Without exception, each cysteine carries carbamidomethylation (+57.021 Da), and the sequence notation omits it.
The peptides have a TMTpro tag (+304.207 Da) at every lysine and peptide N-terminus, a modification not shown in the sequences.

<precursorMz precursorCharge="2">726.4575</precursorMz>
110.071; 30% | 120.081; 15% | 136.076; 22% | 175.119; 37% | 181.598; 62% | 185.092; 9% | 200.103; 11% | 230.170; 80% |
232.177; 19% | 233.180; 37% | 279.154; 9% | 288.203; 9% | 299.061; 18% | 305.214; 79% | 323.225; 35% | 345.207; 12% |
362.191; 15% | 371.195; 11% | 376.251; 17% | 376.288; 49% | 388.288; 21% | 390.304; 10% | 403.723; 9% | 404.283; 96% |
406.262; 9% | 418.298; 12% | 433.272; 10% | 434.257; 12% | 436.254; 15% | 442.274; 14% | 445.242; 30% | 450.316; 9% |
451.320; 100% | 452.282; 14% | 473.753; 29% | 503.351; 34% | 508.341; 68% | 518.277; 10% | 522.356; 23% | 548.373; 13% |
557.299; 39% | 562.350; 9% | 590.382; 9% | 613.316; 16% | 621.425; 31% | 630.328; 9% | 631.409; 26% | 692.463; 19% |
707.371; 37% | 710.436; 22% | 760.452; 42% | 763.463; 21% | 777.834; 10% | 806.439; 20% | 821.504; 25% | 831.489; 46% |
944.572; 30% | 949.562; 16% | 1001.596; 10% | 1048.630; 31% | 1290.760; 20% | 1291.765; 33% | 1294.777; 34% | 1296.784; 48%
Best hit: VVQEALGK
P(correct): 99%
PTMs: only the fixed ones
Monoisotopic mass: 1450.9005 Da
Bond coverage: 7 of 7
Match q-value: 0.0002
Protein: Solute carrier organic anion transporter family member 2B1 (Slco2b1, Q8BXB6)
Observed mass: 1450.900 Da
Matched peaks:
y1 451.32
y2 508.34
y3 621.43
y4 692.46
y5 821.50
y6 949.56
y7 1048.63
b1 404.28
b2 503.35
b3 631.41
b4 760.45
b5 831.49
b6 944.57
b7 1001.60
a1 376.29
int. EALG 371.20
cleaved tag 305.21

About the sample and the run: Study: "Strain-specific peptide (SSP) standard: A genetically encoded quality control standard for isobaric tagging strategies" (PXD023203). The biological material was derived from Mus musculus. Sample conditions: material: liver; mixed channels: liver from 8 mouse strains (129S1/SvImJ, A/J, C57BL/6J, CAST/EiJ, NOD/ShiLtJ, NZO/HlLtJ, PWK/PhJ, WSB/EiJ). The digestion used trypsin. Instrument: Orbitrap Eclipse; fragmentation: HCD.